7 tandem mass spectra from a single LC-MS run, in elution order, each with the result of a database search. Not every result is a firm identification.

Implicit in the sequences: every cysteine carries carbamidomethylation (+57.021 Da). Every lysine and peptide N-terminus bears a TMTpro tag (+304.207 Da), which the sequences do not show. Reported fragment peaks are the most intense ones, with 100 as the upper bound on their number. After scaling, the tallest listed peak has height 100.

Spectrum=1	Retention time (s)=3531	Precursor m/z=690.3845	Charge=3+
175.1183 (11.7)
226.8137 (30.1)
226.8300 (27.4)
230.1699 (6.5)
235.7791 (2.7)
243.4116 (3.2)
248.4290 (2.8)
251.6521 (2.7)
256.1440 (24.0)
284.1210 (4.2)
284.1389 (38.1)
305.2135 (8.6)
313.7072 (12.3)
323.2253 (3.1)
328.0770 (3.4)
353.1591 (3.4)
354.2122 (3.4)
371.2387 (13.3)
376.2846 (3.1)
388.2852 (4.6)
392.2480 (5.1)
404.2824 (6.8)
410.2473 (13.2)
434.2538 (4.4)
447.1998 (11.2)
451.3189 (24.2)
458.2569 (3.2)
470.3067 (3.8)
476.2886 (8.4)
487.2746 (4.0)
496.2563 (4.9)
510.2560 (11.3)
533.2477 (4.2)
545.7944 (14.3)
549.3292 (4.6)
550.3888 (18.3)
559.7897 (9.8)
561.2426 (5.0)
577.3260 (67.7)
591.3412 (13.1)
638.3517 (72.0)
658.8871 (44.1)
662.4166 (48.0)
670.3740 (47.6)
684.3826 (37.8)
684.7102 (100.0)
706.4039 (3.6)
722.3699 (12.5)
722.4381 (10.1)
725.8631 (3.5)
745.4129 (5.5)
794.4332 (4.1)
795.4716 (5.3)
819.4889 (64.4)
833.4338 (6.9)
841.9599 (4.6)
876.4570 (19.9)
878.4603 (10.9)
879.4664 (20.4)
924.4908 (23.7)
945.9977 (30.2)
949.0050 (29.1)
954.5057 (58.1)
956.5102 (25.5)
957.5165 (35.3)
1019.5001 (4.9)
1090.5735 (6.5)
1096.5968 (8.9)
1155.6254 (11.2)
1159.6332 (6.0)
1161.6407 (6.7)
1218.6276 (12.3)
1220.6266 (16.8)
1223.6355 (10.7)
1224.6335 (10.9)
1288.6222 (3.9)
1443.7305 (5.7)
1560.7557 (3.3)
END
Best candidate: VGGSTYQVPVEVRPVR with a sodium ion in place of a proton (+21.982 Da) (unlocalised) (unlikely)
Interpreted peaks: 684.7102 (precursor-17^3+), 684.3826 (precursor-18^3+), 371.2387 (y3), 313.7072 (y5^2+), 175.1183 (y1), 1096.5968 (b8), 305.2135 (tag ion), 833.4338 (y15^2+), 404.2824 (b1), 1443.7305 (b11), 487.2746 (y8^2+), 706.4039 (b5), 354.2122 (y3-17), 376.2846 (a1)

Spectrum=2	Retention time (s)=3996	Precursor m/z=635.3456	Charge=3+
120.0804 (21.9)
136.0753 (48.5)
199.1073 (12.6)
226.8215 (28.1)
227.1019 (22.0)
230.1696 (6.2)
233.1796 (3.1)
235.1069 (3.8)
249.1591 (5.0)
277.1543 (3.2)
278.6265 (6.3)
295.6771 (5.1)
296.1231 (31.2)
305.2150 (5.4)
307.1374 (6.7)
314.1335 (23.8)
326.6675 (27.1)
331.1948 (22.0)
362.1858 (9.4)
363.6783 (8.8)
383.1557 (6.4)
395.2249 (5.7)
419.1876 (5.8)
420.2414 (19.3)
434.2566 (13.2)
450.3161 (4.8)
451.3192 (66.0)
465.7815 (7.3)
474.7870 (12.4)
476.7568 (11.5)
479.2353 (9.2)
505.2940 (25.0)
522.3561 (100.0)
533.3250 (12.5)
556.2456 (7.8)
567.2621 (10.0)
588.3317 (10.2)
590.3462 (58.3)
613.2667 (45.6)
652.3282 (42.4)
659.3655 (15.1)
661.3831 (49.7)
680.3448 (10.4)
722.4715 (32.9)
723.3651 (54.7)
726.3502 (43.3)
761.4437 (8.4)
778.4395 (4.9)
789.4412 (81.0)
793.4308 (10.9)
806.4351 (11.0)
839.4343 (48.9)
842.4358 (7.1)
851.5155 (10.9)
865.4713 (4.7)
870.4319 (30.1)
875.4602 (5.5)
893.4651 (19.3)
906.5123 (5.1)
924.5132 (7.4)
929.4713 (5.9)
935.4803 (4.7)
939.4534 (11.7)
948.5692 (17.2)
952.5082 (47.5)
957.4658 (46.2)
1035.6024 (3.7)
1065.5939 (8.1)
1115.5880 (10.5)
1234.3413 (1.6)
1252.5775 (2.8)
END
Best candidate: DIGAQYIIIGHS[+27.9949]ER (probable)
Interpreted peaks: 789.4412 (b5), 590.3462 (b3), 661.3831 (b4), 839.4343 (y7), 136.0753 (immonium Y), 952.5082 (b6), 613.2667 (y5), 726.3502 (y6), 420.2414 (b1), 533.3250 (b2), 1115.5880 (y9), 363.6783 (y6^2+), 761.4437 (a5), 1065.5939 (b7), 556.2456 (y4), 924.5132 (a6), 307.1374 (y5^2+), 278.6265 (y4^2+), 419.1876 (y3), 305.2150 (tag ion), 935.4803 (b6-17)

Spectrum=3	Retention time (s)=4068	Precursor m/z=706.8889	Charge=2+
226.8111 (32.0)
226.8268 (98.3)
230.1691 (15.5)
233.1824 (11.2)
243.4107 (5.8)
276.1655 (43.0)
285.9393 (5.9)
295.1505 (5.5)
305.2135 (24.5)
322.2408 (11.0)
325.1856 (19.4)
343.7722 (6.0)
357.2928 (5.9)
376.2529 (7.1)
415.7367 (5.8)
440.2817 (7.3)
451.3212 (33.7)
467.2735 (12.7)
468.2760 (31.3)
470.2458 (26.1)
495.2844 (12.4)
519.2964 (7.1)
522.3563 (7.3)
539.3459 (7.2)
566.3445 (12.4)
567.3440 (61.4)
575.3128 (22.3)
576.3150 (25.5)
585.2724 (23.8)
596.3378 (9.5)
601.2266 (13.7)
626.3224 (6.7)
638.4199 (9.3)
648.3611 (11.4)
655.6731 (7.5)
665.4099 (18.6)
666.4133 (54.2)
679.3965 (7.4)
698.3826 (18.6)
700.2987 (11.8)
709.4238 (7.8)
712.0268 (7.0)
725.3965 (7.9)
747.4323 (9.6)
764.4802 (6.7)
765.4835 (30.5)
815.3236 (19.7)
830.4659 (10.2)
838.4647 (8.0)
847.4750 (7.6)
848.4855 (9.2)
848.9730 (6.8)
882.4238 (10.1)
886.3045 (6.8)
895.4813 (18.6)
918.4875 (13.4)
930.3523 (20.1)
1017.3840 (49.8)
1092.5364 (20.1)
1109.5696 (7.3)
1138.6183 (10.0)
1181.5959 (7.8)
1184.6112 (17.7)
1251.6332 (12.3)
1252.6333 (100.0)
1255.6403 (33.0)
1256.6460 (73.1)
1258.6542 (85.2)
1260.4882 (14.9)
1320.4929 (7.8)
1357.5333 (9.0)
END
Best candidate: W[+3.9949]TLEGIETR (unlikely) / W[+3.9949]TIEGIETR (unlikely)
The I/L forms fit the peaks equally well.
Interpreted peaks (top candidate): 276.1655 (y2), 305.2135 (tag ion), 575.3128 (y5), 895.4813 (b5), 698.3826 (precursor-17^2+), 918.4875 (y8), 495.2844 (b1), 596.3378 (b2), 838.4647 (b4), 709.4238 (b3)

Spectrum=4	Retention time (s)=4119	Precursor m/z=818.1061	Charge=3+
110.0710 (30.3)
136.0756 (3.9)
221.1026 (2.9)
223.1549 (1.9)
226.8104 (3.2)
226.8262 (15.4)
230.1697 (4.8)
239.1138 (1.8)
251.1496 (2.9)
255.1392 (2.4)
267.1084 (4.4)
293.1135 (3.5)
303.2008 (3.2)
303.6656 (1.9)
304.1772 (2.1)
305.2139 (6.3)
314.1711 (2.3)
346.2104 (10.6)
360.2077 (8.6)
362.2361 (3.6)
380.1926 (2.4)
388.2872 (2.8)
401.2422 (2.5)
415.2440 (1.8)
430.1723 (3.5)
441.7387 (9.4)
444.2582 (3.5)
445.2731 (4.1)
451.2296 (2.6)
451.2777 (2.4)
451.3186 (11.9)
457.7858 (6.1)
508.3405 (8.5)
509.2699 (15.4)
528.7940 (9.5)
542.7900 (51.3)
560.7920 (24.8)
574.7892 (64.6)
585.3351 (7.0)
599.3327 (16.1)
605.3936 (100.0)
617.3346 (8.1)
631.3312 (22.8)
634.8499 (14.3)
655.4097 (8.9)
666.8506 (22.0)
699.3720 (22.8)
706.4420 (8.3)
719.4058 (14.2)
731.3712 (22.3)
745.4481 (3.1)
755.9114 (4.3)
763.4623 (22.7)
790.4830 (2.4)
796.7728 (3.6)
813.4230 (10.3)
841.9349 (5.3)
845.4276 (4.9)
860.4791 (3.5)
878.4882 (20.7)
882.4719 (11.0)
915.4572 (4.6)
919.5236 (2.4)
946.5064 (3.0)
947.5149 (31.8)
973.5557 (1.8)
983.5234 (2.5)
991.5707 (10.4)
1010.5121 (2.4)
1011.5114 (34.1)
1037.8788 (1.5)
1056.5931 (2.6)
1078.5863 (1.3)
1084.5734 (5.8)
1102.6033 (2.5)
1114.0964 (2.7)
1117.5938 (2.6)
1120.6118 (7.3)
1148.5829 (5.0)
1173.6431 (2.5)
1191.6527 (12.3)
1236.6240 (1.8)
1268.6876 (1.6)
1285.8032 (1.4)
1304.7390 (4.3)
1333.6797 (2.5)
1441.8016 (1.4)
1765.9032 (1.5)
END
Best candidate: GM[+15.9949]PLYEHIAELN[+0.9840]GTPGK (confident)
Interpreted peaks: 605.3936 (y3), 574.7892 (b7^2+), 1011.5114 (b6), 947.5149 (b6-64), 110.0710 (immonium H), 631.3312 (b8^2+), 763.4623 (y5), 731.3712 (b10^2+), 666.8506 (b9^2+), 878.4882 (y6), 509.2699 (b2), 719.4058 (b4), 1191.6527 (y9), 451.3186 (y1), 882.4719 (b5), 991.5707 (y7), 655.4097 (b4-64), 508.3405 (y2), 706.4420 (y4), 1120.6118 (y8), 305.2139 (tag ion), 1084.5734 (b7-64), 845.4276 (b12^2+), 915.4572 (b14-18^2+), 267.1084 (internal-EH), 1304.7390 (y10), 445.2731 (b2-64), 136.0756 (immonium Y), 362.2361 (b1), 796.7728 (precursor-64^3+), 860.4791 (y6-18), 430.1723 (internal-YEH), 293.1135 (internal-YE), 303.2008 (y3^2+), 745.4481 (y5-18), 251.1496 (internal-HI), 451.2296 (internal-EHIA), 1173.6431 (y9-18), 983.5234 (a6), 1102.6033 (y8-18), 380.1926 (internal-EHI), 314.1711 (internal-IAE), 223.1549 (internal-HI-28), 973.5557 (y7-18), 239.1138 (internal-EH-28), 1268.6876 (b9-64), 1441.8016 (y11)

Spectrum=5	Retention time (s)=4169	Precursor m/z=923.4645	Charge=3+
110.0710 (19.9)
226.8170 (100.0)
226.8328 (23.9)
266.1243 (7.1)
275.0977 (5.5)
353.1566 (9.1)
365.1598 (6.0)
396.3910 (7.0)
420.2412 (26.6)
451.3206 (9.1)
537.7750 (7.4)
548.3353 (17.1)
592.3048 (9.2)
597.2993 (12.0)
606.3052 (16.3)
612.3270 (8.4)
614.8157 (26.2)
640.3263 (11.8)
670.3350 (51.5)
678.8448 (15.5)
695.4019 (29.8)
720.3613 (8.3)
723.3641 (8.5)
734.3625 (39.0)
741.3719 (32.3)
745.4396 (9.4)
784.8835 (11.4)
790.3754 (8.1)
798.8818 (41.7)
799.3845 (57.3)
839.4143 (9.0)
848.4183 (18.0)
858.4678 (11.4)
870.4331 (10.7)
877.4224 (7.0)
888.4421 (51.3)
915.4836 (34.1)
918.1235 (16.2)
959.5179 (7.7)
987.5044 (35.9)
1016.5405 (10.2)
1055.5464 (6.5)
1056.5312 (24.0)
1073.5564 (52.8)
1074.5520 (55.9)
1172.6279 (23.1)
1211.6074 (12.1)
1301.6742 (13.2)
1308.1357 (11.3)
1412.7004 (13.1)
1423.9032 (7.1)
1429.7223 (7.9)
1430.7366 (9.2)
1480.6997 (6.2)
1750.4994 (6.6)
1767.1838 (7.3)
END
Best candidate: DGYTFVSHQQEVGTGYFD[-18.0106]K (probable)
Interpreted peaks: 799.3845 (b11^2+ iso1), 1074.5520 (b7), 1073.5564 (y7), 670.3350 (b9^2+), 888.4421 (b5), 798.8818 (b11^2+), 734.3625 (b10^2+), 987.5044 (b6), 915.4836 (y5), 741.3719 (b4), 695.4019 (y3), 420.2412 (b1), 1056.5312 (b7-18), 1172.6279 (y8), 110.0710 (immonium H), 848.4183 (b12^2+), 548.3353 (y2), 606.3052 (b8^2+), 1301.6742 (y9), 1412.7004 (y10-17), 1211.6074 (b8), 597.2993 (b8-18^2+), 640.3263 (b3), 858.4678 (y4), 870.4331 (b5-18), 1016.5405 (y6), 1430.7366 (y10 iso1), 353.1566 (internal-SHQ), 451.3206 (y1), 839.4143 (b12-18^2+), 723.3641 (b4-18), 612.3270 (a3), 790.3754 (b11-17^2+), 1429.7223 (y10), 959.5179 (a6), 266.1243 (internal-HQ), 1055.5464 (y7-18)

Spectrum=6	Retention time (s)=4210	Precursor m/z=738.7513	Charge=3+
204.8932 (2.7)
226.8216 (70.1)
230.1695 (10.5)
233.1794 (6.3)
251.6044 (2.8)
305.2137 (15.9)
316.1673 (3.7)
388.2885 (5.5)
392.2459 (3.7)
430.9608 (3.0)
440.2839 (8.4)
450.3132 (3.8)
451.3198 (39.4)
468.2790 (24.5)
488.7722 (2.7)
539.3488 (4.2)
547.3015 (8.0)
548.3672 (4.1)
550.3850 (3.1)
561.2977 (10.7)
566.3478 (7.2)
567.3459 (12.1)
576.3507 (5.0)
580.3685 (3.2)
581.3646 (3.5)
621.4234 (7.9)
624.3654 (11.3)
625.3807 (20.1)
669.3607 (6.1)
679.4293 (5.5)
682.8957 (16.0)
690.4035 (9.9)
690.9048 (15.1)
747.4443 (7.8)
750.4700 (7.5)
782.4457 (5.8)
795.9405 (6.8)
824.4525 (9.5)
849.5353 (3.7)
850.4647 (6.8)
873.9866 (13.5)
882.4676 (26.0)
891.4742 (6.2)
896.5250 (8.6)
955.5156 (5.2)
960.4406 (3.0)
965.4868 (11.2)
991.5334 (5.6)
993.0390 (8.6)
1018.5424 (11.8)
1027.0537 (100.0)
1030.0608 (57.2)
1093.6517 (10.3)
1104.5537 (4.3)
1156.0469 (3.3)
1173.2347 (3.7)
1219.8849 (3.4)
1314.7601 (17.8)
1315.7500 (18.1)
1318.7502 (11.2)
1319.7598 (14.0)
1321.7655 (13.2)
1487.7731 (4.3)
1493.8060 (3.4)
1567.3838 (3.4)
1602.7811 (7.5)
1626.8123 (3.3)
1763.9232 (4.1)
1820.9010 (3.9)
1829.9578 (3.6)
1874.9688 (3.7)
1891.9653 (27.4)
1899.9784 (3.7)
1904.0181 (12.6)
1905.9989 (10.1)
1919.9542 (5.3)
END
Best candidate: YVGPEDRPFVALDK (confident)
Interpreted peaks: 451.3198 (y1), 882.4676 (b13^2+), 468.2790 (b1), 625.3807 (y8^2+), 682.8957 (y9^2+), 305.2137 (tag ion), 873.9866 (y13^2+), 567.3459 (b2), 624.3654 (b3), 965.4868 (b6), 561.2977 (b7^2+), 1093.6517 (y7), 824.4525 (y12^2+), 440.2839 (a1), 750.4700 (y4), 566.3478 (y2), 795.9405 (y11^2+), 850.4647 (b5), 679.4293 (y3), 1104.5537 (b7-17), 539.3488 (a2), 1763.9232 (b13), 849.5353 (y5)

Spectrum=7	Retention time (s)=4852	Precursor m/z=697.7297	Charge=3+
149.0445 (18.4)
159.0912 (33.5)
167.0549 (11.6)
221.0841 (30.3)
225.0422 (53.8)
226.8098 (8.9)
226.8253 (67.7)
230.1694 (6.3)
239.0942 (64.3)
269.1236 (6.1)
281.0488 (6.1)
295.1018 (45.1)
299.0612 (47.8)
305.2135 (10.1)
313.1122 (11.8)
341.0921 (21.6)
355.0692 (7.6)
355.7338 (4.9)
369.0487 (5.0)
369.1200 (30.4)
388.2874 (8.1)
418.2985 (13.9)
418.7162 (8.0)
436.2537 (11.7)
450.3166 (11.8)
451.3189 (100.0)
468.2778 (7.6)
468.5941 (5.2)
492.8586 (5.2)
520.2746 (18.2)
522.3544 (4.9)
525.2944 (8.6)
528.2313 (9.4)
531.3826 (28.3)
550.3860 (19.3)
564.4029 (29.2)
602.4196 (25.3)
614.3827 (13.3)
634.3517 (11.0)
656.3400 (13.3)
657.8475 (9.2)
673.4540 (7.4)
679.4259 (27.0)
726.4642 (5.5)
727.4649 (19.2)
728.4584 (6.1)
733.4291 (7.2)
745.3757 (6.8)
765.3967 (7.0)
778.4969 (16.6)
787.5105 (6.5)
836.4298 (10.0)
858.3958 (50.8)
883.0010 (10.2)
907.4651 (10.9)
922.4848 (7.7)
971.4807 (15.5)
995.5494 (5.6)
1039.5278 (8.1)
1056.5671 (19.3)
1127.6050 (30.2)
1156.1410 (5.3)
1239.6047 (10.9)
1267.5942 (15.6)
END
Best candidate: IIAADNGD[-18.0106]AWVEVK (possible) / IIAAD[-18.0106]NGDAWVEVK (possible)
The site of the modification is ambiguous.
Interpreted peaks (top candidate): 451.3189 (y1), 159.0912 (immonium W), 1127.6050 (b9), 531.3826 (b2), 679.4259 (y3), 602.4196 (b3), 1056.5671 (b8), 550.3860 (y2), 778.4969 (y4), 418.2985 (b1), 305.2135 (tag ion), 1039.5278 (b8-17), 673.4540 (b4), 745.3757 (y11^2+)

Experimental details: The peptides result from digestion with trypsin. The instrument used was Orbitrap Fusion Lumos.